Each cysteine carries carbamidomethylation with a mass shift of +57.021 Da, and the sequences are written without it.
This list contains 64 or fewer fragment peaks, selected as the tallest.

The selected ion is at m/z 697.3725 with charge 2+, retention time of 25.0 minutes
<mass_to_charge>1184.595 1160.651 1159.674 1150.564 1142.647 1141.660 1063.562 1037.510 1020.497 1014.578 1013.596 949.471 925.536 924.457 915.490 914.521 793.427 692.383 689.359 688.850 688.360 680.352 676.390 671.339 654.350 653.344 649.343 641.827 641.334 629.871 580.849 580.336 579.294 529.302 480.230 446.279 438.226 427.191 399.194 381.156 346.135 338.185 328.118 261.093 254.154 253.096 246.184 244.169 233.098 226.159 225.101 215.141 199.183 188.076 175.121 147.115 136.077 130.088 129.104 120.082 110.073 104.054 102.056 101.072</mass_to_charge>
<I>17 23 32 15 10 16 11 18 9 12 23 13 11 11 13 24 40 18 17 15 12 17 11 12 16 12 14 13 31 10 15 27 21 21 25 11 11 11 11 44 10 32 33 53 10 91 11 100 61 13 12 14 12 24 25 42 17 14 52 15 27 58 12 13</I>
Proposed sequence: DHQVVINCAIPK 90%
Mods: only the fixed ones; Calculated mass: 1392.7184 Da; Precursor mass error: +8.7 ppm; Bond coverage: 8 of 11; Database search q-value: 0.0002; From protein: Protein enabled homolog (ENAH, Q8N8S7); Position in protein: 55-66; Protein's organism: Homo sapiens; Cleavage: one end was not made by the enzyme; Order not shown by the fragments: D1-H2, N7-A9
Annotation: y(2)+ at 244.169, b(2)+ at 253.096, y(1)-H2O+ at 129.104, b(3)+ at 381.156, y(1)+ at 147.115, b(6)-NH3++ at 338.185, Imm-H at 110.073, b(4)+ at 480.230, y(8)+ at 914.521, y(9)+ at 1013.596, b(5)+ at 579.294, b(6)+ at 692.383, b(9)+ at 1037.510, y(10)+ at 1141.660, b(10)+ at 1150.564, precursor-NH3++ at 688.850, y(1)-NH3+ at 130.088, y(2)-H2O+ at 226.159, Imm-Q at 101.072, a(2)+ at 225.101, precursor-H2O++ at 688.360

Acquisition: The sample was prepared from Homo sapiens. Sample conditions: strain: HK-2; material: cells; treatment: sodium oxalate. Protease for the digest: trypsin. The measurements used Q Exactive as the mass spectrometer and HCD for fragmentation.